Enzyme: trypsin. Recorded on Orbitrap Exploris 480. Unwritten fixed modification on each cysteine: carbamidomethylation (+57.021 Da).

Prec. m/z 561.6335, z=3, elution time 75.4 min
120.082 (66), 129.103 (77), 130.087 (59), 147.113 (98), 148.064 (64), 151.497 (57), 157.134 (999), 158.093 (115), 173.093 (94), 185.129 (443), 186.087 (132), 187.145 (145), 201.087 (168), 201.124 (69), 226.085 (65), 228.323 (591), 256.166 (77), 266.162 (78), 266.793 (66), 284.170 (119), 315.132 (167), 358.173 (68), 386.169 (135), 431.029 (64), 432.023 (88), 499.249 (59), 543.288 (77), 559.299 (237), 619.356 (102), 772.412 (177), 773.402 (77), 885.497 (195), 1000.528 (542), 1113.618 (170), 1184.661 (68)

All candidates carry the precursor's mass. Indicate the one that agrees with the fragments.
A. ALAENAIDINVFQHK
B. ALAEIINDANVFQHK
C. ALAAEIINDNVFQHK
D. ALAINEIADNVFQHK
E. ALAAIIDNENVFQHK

Chosen: A (ALAENAIDINVFQHK).

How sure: high, 99%
Annotation: 157.13 a2, 1000.53 y8, 185.13 b2, 559.30 y4, 885.50 y7, 772.41 y6, 1113.62 y9, 201.09 internal AE, 315.13 internal AEN, 386.17 internal AENA, 186.09 internal NA, 284.17 y2, 158.09 internal NA-28, 147.11 y1, 173.09 internal AE-28, 266.16 y2-18, 129.10 y1-18, 256.17 b3, 1184.66 y10, 120.08 imm F, 130.09 y1-17, 499.25 b5